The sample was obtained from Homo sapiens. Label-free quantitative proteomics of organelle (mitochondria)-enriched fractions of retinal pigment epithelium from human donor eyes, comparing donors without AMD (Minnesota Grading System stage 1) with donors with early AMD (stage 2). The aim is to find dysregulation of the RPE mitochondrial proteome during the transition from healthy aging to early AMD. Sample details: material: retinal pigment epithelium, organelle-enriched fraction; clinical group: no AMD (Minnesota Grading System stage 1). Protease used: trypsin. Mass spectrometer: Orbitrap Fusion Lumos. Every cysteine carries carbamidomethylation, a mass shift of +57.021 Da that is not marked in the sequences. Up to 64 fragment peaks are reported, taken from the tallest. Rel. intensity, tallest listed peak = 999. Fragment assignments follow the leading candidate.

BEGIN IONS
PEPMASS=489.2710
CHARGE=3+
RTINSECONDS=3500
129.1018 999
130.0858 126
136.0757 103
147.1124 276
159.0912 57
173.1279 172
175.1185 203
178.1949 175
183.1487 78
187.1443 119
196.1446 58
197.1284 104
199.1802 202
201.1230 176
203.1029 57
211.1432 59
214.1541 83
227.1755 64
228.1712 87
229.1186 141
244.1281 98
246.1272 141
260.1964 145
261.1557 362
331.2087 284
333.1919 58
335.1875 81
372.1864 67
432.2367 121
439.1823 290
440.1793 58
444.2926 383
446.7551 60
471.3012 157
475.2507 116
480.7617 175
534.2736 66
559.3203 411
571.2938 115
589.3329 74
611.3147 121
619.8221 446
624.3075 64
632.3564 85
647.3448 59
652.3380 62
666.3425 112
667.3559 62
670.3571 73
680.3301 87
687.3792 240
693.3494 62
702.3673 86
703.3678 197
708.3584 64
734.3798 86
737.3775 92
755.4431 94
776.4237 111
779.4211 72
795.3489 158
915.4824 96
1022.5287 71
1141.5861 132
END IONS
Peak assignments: 175.1185 -> y1 | 331.2087 -> y3 | 444.2926 -> y4 | 559.3203 -> y5 | 687.3792 -> y6 | 915.4824 -> y8 | 1141.5861 -> y10 | 571.2938 -> y10 2+ | 619.8221 -> y11 2+ | 228.1712 -> b2 | 666.3425 -> b6 | 779.4211 -> b7 | 1022.5287 -> b9 | 670.3571 -> y6-NH3 | 335.1875 -> y6-H2O 2+ | 611.3147 -> y11-NH3 2+ | 211.1432 -> b2-NH3 | 439.1823 -> internal PPED
Sequences that fit:
* VKPPEDLQDLGVR	secure, 99%
PTMs: none; Calculated mass: 1464.7936 Da; Error: -1.7 ppm; Intensity explained: 35%; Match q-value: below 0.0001; Precursor neutral mass: 1464.791 Da; Order taken from the database: V1-K2, P4-E5, G11-V12